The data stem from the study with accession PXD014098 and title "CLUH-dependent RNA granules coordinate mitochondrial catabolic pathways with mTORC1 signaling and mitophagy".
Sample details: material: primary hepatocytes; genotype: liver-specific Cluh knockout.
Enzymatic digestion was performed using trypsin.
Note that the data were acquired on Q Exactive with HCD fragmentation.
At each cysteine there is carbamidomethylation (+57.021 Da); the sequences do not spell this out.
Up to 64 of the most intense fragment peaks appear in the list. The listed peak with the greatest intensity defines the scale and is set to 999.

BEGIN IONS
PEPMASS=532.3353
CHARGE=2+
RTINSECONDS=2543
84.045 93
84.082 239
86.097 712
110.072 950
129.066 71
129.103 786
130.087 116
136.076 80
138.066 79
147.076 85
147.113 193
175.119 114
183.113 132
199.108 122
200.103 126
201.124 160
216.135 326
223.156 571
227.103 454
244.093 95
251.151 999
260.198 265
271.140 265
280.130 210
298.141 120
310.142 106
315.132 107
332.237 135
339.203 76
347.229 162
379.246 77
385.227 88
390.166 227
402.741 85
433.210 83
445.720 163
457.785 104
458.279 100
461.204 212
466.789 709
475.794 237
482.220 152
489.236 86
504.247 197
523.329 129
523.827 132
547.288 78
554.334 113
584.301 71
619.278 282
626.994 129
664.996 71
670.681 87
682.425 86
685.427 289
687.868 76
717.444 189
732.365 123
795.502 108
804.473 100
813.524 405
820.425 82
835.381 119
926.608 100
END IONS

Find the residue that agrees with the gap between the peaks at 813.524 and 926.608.
Gap 113.084: leucine or isoleucine (L/I), residue mass 113.084.

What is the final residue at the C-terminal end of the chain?
Leucine or isoleucine, symbol L/I.

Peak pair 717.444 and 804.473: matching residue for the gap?
The residue matching the gap of 87.029 is serine (S), residue mass 87.032.

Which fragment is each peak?
y2 +KL (260.198) | y3 +S (347.229) | y6 +PLQ (685.427) | y7 +K (813.524) | y8 +L (926.608) | b2 +HL (251.151) | b3 +K (379.246) | b6 +PLQ (717.444) | b7 +S (804.473) | b7++ (402.741) | b8++ +K (466.789) | b8-H2O++ (457.785) | a2 (223.156) | parent-H2O++ (523.329) | parent-NH3++ (523.827) | SK internal (216.135) | PLQ internal (339.203) | PLQSK internal (554.334) | immonium Q-NH3 (84.045) | immonium K-NH3 (84.082) | immonium L/I (86.097) | immonium H (110.072)

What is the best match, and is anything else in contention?
1. HLKPLQSKL	99%

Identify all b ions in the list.
b2, b3, b6, b7 and b8.

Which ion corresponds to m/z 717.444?
m/z: 717.444 | Ion: b6 | Description: the first 6 residues (HLKPLQ), charge 1+

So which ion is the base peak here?
Ion: b2. m/z: 251.151. Corresponds to the first 2 residues (HL), charge 1+.